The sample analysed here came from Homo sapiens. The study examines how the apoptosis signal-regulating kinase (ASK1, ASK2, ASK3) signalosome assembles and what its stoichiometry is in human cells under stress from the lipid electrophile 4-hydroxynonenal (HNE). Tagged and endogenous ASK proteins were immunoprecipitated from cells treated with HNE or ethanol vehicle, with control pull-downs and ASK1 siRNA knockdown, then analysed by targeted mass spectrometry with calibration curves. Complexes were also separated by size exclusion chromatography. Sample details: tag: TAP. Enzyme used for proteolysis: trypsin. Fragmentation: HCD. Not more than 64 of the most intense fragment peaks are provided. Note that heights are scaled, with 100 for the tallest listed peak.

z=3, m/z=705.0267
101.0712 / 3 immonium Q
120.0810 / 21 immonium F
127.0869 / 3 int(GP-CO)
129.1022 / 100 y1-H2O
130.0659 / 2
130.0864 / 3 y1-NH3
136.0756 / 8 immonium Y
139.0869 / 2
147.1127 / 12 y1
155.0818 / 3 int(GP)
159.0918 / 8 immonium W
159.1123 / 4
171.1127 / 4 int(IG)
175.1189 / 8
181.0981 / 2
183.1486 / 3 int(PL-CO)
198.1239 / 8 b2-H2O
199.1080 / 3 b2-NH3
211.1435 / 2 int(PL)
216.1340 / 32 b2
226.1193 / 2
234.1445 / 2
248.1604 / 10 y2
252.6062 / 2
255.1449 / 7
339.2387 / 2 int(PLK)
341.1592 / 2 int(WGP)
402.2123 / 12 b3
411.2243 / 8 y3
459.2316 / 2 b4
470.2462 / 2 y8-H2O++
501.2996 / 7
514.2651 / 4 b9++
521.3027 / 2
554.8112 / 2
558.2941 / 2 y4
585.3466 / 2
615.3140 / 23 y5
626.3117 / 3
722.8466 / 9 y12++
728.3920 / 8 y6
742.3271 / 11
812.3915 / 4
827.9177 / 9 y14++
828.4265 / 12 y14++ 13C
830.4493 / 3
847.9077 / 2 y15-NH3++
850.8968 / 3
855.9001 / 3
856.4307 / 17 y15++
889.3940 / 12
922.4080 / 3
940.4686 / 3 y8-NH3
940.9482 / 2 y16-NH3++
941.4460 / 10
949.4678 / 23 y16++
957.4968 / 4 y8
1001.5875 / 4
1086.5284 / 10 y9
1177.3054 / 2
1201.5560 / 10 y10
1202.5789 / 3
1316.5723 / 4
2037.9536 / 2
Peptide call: SKWGPLKDN(deam)EQTIGFYTK [0.99]
Mods: deamidation on N9
Precursor mass error: +2.6 ppm
Observed mass: 2112.058 Da